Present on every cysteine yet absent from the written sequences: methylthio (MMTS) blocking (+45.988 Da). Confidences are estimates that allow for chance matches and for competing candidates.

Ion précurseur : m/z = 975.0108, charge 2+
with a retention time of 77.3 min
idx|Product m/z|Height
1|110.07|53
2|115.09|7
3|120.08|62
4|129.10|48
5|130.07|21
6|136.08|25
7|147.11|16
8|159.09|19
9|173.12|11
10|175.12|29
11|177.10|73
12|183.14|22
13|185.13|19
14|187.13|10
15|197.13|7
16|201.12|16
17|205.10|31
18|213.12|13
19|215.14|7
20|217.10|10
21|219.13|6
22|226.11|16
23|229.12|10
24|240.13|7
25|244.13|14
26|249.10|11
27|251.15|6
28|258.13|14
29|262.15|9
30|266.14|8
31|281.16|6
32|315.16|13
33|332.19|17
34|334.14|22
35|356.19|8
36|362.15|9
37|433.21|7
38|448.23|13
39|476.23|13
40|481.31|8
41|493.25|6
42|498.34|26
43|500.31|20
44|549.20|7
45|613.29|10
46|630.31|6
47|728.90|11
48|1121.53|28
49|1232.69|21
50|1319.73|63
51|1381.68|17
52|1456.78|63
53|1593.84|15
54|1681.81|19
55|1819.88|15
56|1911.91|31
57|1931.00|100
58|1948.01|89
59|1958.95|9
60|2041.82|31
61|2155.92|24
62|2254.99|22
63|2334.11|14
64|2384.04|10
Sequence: QNLHHSTYEELVPLIR (90%)
Modifications: none | Formula: C87H137N25O26 | Calculated monoisotopic mass: 1948.0167 Da | Intensity explained: 26% | Bonds covered: 6 of 15 | Specificity: one end was not made by the enzyme | Stretches of unproven order: Q1-L3, T7-V12, P13-I15
What each peak is:
ion	m/z
y1	175.12
y4	498.34
y10	1232.69
y11	1319.73
y12	1456.78
y12²⁺	728.90
y13	1593.84
b3	356.19
b4	493.25
b5	630.31
y4-NH3	481.31
b4-NH3	476.23
b5-NH3	613.29
H immonium	110.07
Y immonium	136.08

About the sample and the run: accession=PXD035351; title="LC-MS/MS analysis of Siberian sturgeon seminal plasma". The material is from Acipenser baerii. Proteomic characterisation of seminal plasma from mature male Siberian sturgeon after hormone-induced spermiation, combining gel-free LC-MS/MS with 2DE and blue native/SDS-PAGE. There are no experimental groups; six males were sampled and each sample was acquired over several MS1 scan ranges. Sample details: material: seminal plasma; treatment: LH-RH injection. The digesting enzyme was trypsin. Instrument | Orbitrap Exploris 480.